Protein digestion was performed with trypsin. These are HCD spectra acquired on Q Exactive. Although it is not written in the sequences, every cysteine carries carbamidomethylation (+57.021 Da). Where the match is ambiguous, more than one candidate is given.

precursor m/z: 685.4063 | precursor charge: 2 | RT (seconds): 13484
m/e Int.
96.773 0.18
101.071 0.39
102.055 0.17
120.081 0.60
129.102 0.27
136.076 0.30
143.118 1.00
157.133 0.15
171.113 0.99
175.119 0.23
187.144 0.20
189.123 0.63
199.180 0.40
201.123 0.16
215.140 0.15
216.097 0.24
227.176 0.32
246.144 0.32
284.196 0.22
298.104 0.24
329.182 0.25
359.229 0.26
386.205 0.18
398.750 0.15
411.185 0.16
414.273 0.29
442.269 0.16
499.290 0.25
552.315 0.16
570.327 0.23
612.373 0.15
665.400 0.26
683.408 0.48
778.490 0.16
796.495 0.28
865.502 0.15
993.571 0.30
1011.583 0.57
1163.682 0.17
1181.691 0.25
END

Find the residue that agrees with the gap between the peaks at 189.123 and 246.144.
Delta = 57.021; match: glycine (G) (residue mass 57.021).

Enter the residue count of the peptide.
Its length is 14 residues.

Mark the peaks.
189.123: y2 +LG; 246.144: y3 +G; 359.229: y4 +I; 227.176: b2 +LL; 570.327: b6; 683.408: b7 +I; 796.495: b8 +L; 1011.583: b10 +SQ; 1181.691: b12 +IG; 171.113: y2-H2O; 552.315: b6-H2O; 665.400: b7-H2O; 778.490: b8-H2O; 993.571: b10-H2O; 1163.682: b12-H2O; 199.180: a2; 187.144: internal-LT-CO; 201.123: internal-LS; 215.140: internal-LT; 216.097: internal-SQ; 284.196: internal-GIL; 329.182: internal-LSQ; 386.205: internal-SQIG; 442.269: internal-ILSQ; 101.071: Imm-Q

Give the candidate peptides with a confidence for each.
LLTGQGILSQIGLG (almost certain)